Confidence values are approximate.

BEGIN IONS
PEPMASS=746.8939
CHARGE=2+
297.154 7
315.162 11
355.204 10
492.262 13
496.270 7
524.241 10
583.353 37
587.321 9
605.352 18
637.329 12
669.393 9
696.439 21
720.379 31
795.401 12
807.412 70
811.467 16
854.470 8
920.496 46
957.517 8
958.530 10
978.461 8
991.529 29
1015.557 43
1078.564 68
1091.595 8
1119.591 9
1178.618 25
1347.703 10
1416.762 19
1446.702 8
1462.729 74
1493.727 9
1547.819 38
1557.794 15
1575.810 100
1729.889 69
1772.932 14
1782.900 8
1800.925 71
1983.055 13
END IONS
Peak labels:
583.353 → y5
696.439 → y6 +I
811.467 → y7 +D
958.530 → y8 +F
1015.557 → y9 +G
1178.618 → y10 +Y
315.162 → b3 +NSL
355.204 → y3-H2O
297.154 → b3-H2O
Best match: NSLYGFDIPLTPR (99%)
Explained intensity: 18%; Cleavages seen: 6 of 12; From protein: EF-hand calcium-binding domain-containing protein 6 (Efcab6, Q6P1E8); Position in protein: 896-908; Species: Mus musculus

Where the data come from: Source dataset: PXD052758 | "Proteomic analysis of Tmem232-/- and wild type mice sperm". Sample source (organism): Mus musculus. Sample details: material: sperm from caudal epididymis; time: 8 weeks old; multiplexed genotypes: Tmem232 knockout and wild type. Proteolysis: trypsin. Data acquired on timsTOF Pro. Charge deconvolution was applied to those fragments whose charge was readable.